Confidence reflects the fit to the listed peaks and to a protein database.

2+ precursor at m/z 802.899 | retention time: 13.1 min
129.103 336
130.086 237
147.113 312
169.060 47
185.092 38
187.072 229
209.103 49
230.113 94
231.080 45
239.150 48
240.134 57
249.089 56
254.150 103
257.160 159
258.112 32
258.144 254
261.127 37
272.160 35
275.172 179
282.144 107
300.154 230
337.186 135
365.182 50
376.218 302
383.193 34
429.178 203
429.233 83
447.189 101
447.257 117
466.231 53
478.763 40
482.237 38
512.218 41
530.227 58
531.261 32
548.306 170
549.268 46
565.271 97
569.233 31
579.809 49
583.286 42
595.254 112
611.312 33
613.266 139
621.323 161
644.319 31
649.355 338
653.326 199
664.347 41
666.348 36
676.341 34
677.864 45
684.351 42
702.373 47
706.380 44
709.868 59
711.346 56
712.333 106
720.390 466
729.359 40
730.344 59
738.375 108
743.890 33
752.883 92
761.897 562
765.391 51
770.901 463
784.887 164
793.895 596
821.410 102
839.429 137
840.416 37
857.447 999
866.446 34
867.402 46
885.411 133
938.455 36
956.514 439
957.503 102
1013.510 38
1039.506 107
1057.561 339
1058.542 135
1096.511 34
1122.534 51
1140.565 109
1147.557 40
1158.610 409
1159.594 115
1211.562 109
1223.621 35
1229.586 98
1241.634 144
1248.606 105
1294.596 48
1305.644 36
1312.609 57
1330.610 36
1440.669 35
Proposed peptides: {"EGLM[Oxidation]TTVHATTATQK": "99%"}
Modified residues: oxidation on M4; Calculated mass: 1603.7876 Da; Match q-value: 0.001; Precursor neutral mass: 1603.783 Da
Matched peaks: y1-18 (129.10), y1-17 (130.09), y1 (147.11), b2-18 (169.06), b2 (187.07), internal-HA (209.10), internal-TQ (230.11), internal-M[Oxidation]T-18 (231.08), internal-M[Oxidation]T (249.09), y2-18 (257.16), y2-17 (258.14), internal-LM[Oxidation] (261.13), a3 (272.16), y2 (275.17), b3-18 (282.14), b3 (300.15), y3 (376.22), b4-64 (383.19), b4-18 (429.18), y8^2 (429.23), b4 (447.19), y4 (447.26), y9^2 (478.76), b5-18 (530.23), y5 (548.31), y11^2 (579.81), y12-64^2 (621.32), y12-18^2 (644.32), y6 (649.36), y12^2 (653.33), b7-64 (684.35), y7-18 (702.37), y14-64^2 (706.38), y13^2 (709.87), y7 (720.39), b7-18 (730.34), y14^2 (738.38), precursor-64^2 (770.90), precursor-18^2 (793.90), b8-64 (821.41), y8-18 (839.43), y8-17 (840.42), y8 (857.45), b8-18 (867.40), b8 (885.41), y9 (956.51), y10 (1057.56), y11 (1158.61), b12-18 (1211.56), b12 (1229.59), y12 (1305.64), b13-18 (1312.61), b14-18 (1440.67)

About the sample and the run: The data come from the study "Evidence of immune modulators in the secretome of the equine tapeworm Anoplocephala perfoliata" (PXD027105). The sample: organism: Anoplocephala perfoliata; material: excretory-secretory products (culture supernatant of adult worms); medium: supplemented DMEM; time: 5 h in vitro maintenance. enzyme=trypsin. Acquisition was done on Q Exactive HF.